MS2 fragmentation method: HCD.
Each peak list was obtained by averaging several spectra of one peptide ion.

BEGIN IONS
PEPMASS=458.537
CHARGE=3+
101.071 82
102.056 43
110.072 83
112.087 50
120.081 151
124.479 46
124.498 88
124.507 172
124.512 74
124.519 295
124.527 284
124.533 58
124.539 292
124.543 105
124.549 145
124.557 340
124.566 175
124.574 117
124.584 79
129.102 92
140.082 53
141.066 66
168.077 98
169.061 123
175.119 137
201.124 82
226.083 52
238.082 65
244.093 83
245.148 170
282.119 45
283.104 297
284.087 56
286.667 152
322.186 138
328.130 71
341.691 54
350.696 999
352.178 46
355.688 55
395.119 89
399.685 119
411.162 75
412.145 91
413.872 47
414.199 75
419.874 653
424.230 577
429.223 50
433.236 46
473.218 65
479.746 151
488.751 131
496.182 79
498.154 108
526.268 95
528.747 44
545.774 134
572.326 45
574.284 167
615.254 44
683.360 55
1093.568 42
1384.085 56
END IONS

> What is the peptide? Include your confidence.
QGNEFGAT(+79.97)TGRR
Est. probability: 85%
Could also be: QGNEFGATT(+79.97)GRR (10%)
The peaks do not settle the modification site.

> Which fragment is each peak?
* 350.696 = y7-H3PO4^2
* 424.230 = y8-H3PO4^2
* 283.104 = b3-NH3
* 245.148 = y4^2
* 574.284 = y11-H3PO4^2
* 286.667 = y5-H3PO4^2
* 120.081 = F immonium
* 322.186 = y6-H3PO4^2
* 175.119 = y1
* 545.774 = y10-H3PO4^2
* 488.751 = y9-H3PO4^2
* 169.061 = b2-NH3
* 399.685 = y7^2
* 168.077 = b2-H2O
* 412.145 = b4-NH3
* 244.093 = internal NE
* 101.071 = a1
* 411.162 = b4-H2O
* 473.218 = y8^2
* 226.083 = internal NE-H2O
* 112.087 = R-NH3 immonium
* 282.119 = b3-H2O
* 572.326 = y5-H3PO4
* 615.254 = b6-H2O
* 528.747 = y9-H2O^2
* 102.056 = E immonium

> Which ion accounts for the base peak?
m/z 350.696 = y7-H3PO4^2; the last 7 residues (GATTGRR), charge 2+ after loss of phosphoric acid.

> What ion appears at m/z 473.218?
m/z 473.218: y8^2, the last 8 residues (FGATTGRR), charge 2+.

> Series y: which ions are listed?
y1, y4, y7 and y8.